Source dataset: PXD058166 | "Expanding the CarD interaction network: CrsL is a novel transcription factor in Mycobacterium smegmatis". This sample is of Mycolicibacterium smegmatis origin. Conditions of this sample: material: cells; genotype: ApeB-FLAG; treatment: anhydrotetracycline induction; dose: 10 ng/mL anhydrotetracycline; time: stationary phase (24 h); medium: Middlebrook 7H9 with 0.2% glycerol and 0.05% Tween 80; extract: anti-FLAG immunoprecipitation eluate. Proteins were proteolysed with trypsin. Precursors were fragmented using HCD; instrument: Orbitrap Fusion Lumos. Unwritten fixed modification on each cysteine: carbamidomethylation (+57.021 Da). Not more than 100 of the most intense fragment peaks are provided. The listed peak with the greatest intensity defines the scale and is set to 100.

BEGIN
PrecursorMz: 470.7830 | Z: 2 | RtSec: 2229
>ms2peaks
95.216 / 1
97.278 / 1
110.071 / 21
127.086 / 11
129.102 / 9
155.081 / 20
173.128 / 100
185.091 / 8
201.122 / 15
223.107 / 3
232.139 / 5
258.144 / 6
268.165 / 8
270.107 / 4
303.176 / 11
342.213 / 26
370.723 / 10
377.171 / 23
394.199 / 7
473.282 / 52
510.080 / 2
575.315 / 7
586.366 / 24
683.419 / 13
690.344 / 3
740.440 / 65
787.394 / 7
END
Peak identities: a2 at 173.128, y8 at 740.440, y5 at 473.282, y7²⁺ at 342.213, y6 at 586.366, GP internal at 155.081, b2 at 201.122, y7 at 683.419, GP-CO internal at 127.086, y3 at 303.176, y8²⁺ at 370.723, IGP internal at 268.165, b3 at 258.144, y2 at 232.139
Peptide candidates:
1. SIGPLGLAGR, probability 0.99
Elemental formula: C41H73N13O12 | Share of listed intensity explained: 79% | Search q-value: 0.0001 | Taxon: Mycolicibacterium smegmatis | Precursor neutral mass: 939.551 Da | Order not fixed by the main ion series: S1-I2, G6-L7, G9-R10